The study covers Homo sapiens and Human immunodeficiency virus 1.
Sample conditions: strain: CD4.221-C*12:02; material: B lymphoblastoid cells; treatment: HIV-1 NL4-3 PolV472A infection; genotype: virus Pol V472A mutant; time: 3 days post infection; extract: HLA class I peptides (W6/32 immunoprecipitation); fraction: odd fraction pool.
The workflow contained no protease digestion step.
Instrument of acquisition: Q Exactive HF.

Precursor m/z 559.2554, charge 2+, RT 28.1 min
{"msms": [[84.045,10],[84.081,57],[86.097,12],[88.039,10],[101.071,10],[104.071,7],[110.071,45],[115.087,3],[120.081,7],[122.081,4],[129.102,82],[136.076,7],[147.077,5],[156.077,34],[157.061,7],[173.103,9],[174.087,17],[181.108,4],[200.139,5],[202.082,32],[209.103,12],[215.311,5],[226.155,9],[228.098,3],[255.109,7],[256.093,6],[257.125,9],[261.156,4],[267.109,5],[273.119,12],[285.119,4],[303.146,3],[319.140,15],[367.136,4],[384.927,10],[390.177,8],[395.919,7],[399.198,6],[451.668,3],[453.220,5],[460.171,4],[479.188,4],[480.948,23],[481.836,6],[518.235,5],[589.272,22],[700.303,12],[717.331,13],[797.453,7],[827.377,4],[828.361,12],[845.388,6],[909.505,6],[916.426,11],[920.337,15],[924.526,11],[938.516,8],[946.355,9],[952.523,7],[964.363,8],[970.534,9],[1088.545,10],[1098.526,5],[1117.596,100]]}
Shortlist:
- NSAQQAQAHY | near certain
Elemental formula: C46H68N16O17; Calculated mass: 1116.4948 Da; Matched intensity: 31%; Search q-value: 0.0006; Protein's organism: Homo sapiens; Order taken from the database: N1-S2, H9-Y10
Ions assigned:
84.045 → imm Q-NH3
101.071 → imm Q
110.071 → imm H
136.076 → imm Y
174.087 → a2
202.082 → b2
255.109 → b3-H2O
256.093 → b3-NH3
273.119 → b3
319.140 → y2
390.177 → y3
399.198 → internal AQQA
518.235 → y4
589.272 → y5
700.303 → y6-NH3
717.331 → y6
828.361 → y7-NH3
845.388 → y7
916.426 → y8